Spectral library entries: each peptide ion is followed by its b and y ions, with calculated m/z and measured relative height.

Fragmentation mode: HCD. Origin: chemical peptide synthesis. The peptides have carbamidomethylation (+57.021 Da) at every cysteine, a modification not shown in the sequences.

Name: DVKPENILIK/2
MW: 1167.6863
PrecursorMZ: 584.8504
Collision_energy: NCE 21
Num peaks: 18
147.113 17 y1
215.103 6 b2
260.197 16 y2
343.198 10 b3
373.281 4 y3
398.714 1 b7++
413.755 2 y7++
455.256 7 b8++
477.803 82 y8++
511.798 2 b9++
527.337 96 y9++
569.293 3 b5
600.408 1 y5
796.420 6 b7
826.503 100 y7
909.504 13 b8
954.598 7 y8
1022.588 11 b9

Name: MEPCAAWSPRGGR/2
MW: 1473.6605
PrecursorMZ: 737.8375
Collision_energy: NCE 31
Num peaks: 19
175.119 20 y1
232.140 1 y2
261.090 6 b2
289.162 3 y3
408.217 1 y7++
443.736 2 y8++
479.254 3 y9++
542.316 3 y5
559.270 4 y10++
607.796 100 y11++
629.348 4 y6
660.248 2 b6
672.317 5 y12++
815.427 3 y7
886.464 3 y8
957.501 2 y9
1117.532 1 y10
1186.513 2 b10
1214.585 3 y11

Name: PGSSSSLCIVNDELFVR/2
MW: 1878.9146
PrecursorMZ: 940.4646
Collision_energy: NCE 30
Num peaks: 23
155.081 16 b2
175.119 33 y1
242.114 25 b3
274.187 10 y2
329.146 15 b4
416.178 7 b5
421.256 20 y3
503.210 6 b6
534.340 16 y4
616.294 14 b7
663.382 36 y5
776.324 12 b8
778.409 18 y6
889.408 22 b9
892.452 56 y7
988.477 13 b10
991.521 96 y8
1104.605 49 y9
1264.635 100 y10
1377.719 25 y11
1464.752 32 y12
1551.784 14 y13
1638.816 9 y14

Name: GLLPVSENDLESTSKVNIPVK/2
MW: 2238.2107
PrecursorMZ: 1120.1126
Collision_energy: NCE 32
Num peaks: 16
147.113 25 y1
171.113 18 b2
246.181 10 y2
284.197 13 b3
343.234 85 y3
381.250 13 b4
570.361 15 y5
880.457 17 y16++
925.463 13 b9
978.518 100 y18++
1035.060 12 y19++
1072.636 23 y10
1201.679 13 y11
1429.790 14 y13
1759.907 17 y16
1956.028 10 y18

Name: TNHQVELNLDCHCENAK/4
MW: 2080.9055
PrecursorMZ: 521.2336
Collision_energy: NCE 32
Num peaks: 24
147.113 49 y1
216.098 5 b2
218.150 20 y2
241.111 5 b4++
332.193 9 y3
353.157 27 b3
355.167 18 b6++
379.666 18 y6++
459.681 67 y7++
461.235 17 y4
481.215 72 b4
517.195 87 y8++
573.737 59 y9++
580.284 79 b5
621.266 41 y5
630.758 100 y10++
687.300 55 y11++
709.326 82 b6
751.822 17 y12++
758.325 25 y6
822.410 18 b7
918.356 19 y7
1033.383 45 y8
1146.467 7 y9